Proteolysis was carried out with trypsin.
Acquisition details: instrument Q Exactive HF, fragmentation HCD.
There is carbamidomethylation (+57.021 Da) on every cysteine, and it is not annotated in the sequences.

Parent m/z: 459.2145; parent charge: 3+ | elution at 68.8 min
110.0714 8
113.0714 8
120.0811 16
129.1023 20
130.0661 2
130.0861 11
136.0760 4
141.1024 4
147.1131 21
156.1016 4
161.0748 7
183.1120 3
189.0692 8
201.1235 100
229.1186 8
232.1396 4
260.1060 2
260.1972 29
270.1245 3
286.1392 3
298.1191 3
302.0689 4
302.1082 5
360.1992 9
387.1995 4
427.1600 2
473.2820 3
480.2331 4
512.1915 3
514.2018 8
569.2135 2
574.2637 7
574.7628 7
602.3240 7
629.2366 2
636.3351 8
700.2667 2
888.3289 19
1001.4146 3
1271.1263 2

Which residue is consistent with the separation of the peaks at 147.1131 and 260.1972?
For a gap of 113.0841, the match is leucine or isoleucine (L/I), with residue mass 113.0841.

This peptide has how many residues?
It has 13 residues.

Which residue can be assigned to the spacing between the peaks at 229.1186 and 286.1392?
A gap of 57.0206 fits glycine (G), residue mass 57.0215.

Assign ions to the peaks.
147.1131 [y1 +K]; 260.1972 [y2 +L]; 636.3351 [y6]; 387.1995 [y7++ +H]; 480.2331 [y9++ +AD]; 574.2637 [y11++ +GM]; 229.1186 [b2 +DL]; 286.1392 [b3 +G]; 1001.4146 [b10]; 129.1023 [y1-H2O]; 130.0861 [y1-NH3]; 201.1235 [a2]; 161.0748 [internal GM-CO]; 189.0692 [internal GM]; 260.1060 [internal GMA]; 110.0714 [immonium H]; 120.0811 [immonium F]; 574.7628 [y11++ isotope]

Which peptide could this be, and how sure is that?
DLGMADHGGFDLK, probability 99%

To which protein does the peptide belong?
Riboflavin synthase (AT9943_LOCUS7240, A0A7G2E9R5), residues 483 to 495 (shared; other genes: 5).